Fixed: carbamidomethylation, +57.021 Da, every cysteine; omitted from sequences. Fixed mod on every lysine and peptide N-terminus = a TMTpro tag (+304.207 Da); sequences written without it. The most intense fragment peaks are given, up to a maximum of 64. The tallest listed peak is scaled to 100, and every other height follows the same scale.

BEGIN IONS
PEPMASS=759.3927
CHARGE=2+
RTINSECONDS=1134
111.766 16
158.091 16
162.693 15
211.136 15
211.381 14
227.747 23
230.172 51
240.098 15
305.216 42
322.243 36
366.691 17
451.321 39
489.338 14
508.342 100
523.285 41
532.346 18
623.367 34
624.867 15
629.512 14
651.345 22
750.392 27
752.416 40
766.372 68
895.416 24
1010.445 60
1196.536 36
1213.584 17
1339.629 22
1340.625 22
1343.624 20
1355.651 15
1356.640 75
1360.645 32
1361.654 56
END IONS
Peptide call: W[+31.9898]QDEDGK
ID confidence: 0.90
Elemental formula: C53[13C]14H102N12[15N]4O23; Error: +3.5 ppm; Cleavages seen: 6 of 6; Source protein: Large ribosomal subunit protein uL3 (RPL3, P39023); Residues the ladder does not order: none
Assigned peaks: 508.342 y2 | 766.372 b3 | 1010.445 b5 | 305.216 cleaved tag | 523.285 b1 | 752.416 y4 | 451.321 y1 | 623.367 y3 | 750.392 precursor-H2O++ | 895.416 b4 | 651.345 b2

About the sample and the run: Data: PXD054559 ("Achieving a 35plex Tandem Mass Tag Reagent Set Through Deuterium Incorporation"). The sample was obtained from Homo sapiens. Cell lysis in 8 M urea/EPPS, reduction (TCEP), alkylation (iodoacetamide), chloroform-methanol precipitation, Lys-C/trypsin digestion, TMTpro/TMTproD labelling with bridge channel, pooling, Sep-Pak desalting; Orbitrap Exploris 480 / Eclipse LC-MS/MS. Conditions of this sample: material: cells. The digesting enzyme was trypsin. Fragmentation mode: HCD.